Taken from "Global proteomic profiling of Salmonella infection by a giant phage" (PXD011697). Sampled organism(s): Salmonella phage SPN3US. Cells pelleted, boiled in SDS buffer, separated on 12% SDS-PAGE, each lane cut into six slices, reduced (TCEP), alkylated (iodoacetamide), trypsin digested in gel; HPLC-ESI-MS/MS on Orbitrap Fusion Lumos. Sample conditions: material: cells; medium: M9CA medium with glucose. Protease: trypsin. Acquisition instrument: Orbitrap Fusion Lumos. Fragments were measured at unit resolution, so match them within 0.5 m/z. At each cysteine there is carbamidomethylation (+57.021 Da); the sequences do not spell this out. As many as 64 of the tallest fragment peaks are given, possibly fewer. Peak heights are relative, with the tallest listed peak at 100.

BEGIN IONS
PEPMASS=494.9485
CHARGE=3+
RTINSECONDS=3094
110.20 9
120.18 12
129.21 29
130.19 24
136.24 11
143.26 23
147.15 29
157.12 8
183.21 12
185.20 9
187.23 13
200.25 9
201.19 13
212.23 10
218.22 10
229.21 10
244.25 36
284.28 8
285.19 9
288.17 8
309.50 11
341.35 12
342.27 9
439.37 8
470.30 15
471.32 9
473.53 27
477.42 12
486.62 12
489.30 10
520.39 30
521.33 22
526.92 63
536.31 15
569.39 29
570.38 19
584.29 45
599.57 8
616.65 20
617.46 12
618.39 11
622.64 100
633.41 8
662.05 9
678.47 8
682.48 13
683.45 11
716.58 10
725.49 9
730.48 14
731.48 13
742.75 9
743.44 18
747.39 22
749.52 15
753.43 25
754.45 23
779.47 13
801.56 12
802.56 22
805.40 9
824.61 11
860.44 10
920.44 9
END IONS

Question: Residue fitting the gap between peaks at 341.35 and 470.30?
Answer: The spacing comes out at 128.95. That corresponds to glutamate (E), residue mass 129.04.

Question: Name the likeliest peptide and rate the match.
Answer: KVEYPIAIVEGHK
Conf.: 99%

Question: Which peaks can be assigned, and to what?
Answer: [(520.39, "b4"), (147.15, "y1"), (569.39, "y5"), (753.43, "y7"), (470.30, "y4"), (730.48, "b6"), (682.48, "y6"), (801.56, "b7"), (341.35, "y3"), (136.24, "imm Y"), (489.30, "precursor-18(3+)"), (110.20, "imm H"), (200.25, "a2"), (284.28, "y2")]

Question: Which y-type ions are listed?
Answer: y1, y2, y3, y4, y5, y6 and y7.

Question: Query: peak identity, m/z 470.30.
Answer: m/z 470.30, ion y4, the last 4 residues (EGHK), charge 1+.

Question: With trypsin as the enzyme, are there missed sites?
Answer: Yes, 1: after K1.

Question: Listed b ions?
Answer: b4, b6 and b7.